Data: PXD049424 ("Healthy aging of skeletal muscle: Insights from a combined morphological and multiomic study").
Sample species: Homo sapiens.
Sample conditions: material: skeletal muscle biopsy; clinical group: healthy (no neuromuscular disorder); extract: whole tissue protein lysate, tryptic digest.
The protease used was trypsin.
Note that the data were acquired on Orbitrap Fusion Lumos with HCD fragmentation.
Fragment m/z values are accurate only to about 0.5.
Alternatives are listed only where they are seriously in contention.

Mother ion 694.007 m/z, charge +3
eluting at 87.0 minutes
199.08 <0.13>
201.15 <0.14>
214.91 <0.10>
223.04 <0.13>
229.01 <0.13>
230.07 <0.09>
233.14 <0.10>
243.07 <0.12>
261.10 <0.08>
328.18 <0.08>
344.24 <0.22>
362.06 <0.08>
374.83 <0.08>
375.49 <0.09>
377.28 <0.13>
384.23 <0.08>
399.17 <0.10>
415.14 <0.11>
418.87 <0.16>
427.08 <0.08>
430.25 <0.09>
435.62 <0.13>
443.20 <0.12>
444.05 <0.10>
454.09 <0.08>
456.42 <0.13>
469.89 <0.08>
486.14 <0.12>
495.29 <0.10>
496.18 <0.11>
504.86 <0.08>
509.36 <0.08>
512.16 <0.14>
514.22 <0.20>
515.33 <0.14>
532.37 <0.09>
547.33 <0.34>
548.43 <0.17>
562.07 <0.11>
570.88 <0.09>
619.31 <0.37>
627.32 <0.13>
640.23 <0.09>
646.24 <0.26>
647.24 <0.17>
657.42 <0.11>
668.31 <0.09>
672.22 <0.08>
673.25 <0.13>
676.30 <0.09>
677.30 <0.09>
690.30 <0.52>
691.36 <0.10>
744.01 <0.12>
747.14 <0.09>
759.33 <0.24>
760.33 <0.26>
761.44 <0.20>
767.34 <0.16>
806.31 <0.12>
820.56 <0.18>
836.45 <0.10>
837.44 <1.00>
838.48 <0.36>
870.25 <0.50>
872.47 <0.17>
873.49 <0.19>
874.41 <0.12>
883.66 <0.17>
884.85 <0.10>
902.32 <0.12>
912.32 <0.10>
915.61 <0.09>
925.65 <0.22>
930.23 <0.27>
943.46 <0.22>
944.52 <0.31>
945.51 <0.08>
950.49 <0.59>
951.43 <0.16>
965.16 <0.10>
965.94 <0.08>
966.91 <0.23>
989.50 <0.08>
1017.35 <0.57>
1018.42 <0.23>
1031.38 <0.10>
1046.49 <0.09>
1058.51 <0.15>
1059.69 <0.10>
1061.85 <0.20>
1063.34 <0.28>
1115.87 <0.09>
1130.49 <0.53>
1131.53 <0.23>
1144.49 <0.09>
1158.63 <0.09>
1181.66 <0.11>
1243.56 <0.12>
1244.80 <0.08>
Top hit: VPEDPTQCFLLFANQTEK
Assignment confidence: confident, 99%
Mods: none; Elemental formula: C93H142N22O30S; Theoretical neutral mass: 2078.9983 Da; Explained intensity: 37%; Bonds covered: 9 of 17; From protein: NADH-cytochrome b5 reductase 1 (CYB5R1, Q9UHQ9); Species: Homo sapiens
What each peak is:
ion	m/z
y3	377.28
b9^2+	509.36
y9^2+	532.37
y5	619.31
y11^2+	657.42
y6-17	673.25
y6	690.30
y6 M+1	691.36
b7	767.34
y14^2+	820.56
y7	837.44
y7 M+1	838.48
b8	870.25
y8	950.49
y8 M+1	951.43
a9	989.50
b9	1017.35
b9 M+1	1018.42
b10	1130.49
b10 M+1	1131.53
b11	1243.56